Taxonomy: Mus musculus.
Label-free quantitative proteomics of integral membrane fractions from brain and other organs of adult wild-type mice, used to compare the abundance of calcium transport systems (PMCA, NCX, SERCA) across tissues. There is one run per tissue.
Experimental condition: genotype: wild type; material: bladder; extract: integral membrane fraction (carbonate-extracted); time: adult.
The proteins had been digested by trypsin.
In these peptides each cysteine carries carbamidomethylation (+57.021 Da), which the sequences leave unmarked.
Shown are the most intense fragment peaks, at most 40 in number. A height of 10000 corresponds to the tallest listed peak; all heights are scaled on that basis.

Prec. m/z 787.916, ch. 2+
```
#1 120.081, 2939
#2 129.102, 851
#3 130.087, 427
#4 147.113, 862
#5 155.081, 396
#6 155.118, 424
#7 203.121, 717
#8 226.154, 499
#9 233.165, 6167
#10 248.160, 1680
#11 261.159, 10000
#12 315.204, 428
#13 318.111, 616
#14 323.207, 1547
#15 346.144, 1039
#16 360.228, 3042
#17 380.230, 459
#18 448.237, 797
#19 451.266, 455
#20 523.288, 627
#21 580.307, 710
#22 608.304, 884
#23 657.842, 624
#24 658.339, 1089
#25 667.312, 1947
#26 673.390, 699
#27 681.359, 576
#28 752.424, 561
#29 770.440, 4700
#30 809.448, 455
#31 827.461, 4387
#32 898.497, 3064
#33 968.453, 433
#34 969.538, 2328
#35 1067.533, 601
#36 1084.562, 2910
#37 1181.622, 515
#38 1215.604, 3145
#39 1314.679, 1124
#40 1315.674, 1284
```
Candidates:
1. FLVMDAAGPPKAETK: near certain, 99%
Modified residues: none | Molecular formula: C71H115N17O21S | Calculated mass: 1573.8174 Da | Share of listed intensity explained: 89% | Backbone bonds with an ion: 11 of 14 | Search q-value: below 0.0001 | Source protein: Uroplakin-3b (Upk3b, Q80YF6) | Protein's organism: Mus musculus | Observed mass: 1573.817 Da
Labelled peaks: y1 147.113 | y2 248.160 | y4 448.237 | y6 673.390 | y7 770.440 | y8 827.461 | y9 898.497 | y10 969.538 | y11 1084.562 | y12 1215.604 | y12 2+ 608.304 | y13 1314.679 | y13 2+ 657.842 | b2 261.159 | b3 360.228 | y1-H2O 129.102 | y1-NH3 130.087 | y7-H2O 752.424 | y8-H2O 809.448 | y11-NH3 1067.533 | a2 233.165 | GP internal 155.081 | PK internal 226.154 | MDA internal 318.111 | PPK internal 323.207 | VMD internal 346.144 | GPPK internal 380.230 | PPKAE internal 523.288 | imm. F 120.081 | y13 13C 1315.674